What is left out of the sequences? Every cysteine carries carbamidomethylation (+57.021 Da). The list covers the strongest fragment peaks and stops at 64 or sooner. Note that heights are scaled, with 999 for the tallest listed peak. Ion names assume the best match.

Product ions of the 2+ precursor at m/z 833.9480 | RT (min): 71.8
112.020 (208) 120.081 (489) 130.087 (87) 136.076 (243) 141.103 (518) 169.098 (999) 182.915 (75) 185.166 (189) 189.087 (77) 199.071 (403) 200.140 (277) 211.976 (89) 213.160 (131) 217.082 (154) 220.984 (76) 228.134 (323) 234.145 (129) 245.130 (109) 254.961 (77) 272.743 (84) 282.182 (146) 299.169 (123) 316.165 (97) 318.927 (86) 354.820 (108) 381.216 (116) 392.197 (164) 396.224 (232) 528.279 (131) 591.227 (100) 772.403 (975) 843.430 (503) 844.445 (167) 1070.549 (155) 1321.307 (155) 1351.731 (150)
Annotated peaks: 120.081 is immonium F; 130.087 is y(1)-NH3; 141.103 is PA-CO internal; 169.098 is PA internal; 189.087 is a(2); 199.071 is b(2)-H2O; 200.140 is IN-CO internal; 217.082 is b(2); 228.134 is IN internal; 234.145 is y(2); 282.182 is PAI internal; 299.169 is AIN internal; 316.165 is APF internal; 381.216 is y(3); 392.197 is PFF internal; 396.224 is PAIN internal; 528.279 is y(4); 772.403 is y(6); 843.430 is y(7); 1070.549 is y(9); 1351.731 is y(12)
Proposed peptide: ESVPAINIAPFFFSK
Est. probability: 0.99
Theoretical neutral mass: 1665.8766 Da
Precursor error: +2.9 ppm
Intensity explained: 77%

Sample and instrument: Cleaved with trypsin. These spectra were measured on Q Exactive.